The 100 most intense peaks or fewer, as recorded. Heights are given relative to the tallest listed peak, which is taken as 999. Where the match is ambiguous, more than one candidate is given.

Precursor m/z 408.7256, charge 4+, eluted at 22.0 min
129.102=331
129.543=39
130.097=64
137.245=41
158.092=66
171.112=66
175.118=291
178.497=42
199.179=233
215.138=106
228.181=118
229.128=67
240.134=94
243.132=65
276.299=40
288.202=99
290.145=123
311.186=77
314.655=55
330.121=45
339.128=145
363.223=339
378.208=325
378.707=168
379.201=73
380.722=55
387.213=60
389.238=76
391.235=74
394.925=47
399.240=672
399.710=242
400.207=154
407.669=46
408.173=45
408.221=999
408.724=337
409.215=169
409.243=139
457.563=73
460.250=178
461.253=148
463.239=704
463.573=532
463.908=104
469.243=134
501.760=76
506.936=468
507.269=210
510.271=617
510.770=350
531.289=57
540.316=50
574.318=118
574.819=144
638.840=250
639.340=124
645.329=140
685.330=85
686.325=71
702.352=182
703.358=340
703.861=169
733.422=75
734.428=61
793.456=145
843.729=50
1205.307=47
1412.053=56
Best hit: IIEEKPHLRPEDR (prob. 0.99)
Error: -3.6 ppm | Share of listed intensity explained: 34% | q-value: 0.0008 | Protein: Putative Uncharacterized membrane-associated protein (NVIE_015120, A0A060HRC9) | Location: 438-450 | Stretches of unproven order: P6-E11
Ion assignments: 175.118 is y1, 290.145 is y2, 510.271 is y8²⁺, 574.318 is y9²⁺, 638.840 is y10²⁺, 703.358 is y11²⁺, 469.243 is y11³⁺, 506.936 is y12³⁺, 158.092 is y1-NH3, 501.760 is y8-NH3²⁺, 199.179 is a2, 408.724 is prec⁴⁺, 507.269 is y12³⁺ iso1, 510.770 is y8²⁺ iso1, 574.819 is y9²⁺ iso1, 639.340 is y10²⁺ iso1, 703.861 is y11²⁺ iso1

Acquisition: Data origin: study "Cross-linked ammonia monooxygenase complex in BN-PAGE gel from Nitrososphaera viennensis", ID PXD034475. The sample was taken from Nitrososphaera viennensis EN76. Sample details: strain: EN76; material: membrane protein complex (ammonia monooxygenase band); treatment: DSSO cross-linking; medium: freshwater medium with ammonium chloride and pyruvate, continuous culture; extract: DDM membrane extract, BN-PAGE band 7. The proteins were cleaved with trypsin. How were the spectra acquired? On Q Exactive HF, using HCD.